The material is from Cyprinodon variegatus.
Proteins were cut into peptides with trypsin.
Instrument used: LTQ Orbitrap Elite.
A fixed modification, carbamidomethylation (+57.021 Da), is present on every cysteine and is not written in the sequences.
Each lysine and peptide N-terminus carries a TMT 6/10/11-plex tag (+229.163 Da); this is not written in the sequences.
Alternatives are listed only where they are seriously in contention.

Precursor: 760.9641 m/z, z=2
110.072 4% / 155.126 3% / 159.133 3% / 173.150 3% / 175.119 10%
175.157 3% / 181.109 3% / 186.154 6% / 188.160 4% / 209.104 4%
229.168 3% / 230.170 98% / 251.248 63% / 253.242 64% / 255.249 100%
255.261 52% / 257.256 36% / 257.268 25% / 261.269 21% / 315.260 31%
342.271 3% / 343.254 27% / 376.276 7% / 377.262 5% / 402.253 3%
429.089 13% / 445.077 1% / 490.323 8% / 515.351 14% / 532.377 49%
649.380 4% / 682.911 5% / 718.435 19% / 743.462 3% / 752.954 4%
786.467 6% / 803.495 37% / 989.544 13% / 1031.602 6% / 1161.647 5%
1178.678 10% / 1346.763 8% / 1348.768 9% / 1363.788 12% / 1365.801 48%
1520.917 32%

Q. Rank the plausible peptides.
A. IFLDGVDKR
Probability: 98%
Also possible: none found

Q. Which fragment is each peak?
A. 175.12: y1 | 230.17: whole tag | 315.26: a1 | 343.25: b1 | 402.25: y5++ | 490.32: b2 | 515.35: y2-NH3 | 532.38: y2 | 718.44: b4 | 786.47: y5-NH3 | 803.50: y5 | 989.54: b7 | 1031.60: y7 | 1161.65: y8-NH3 | 1178.68: y8 | 1520.92: precursor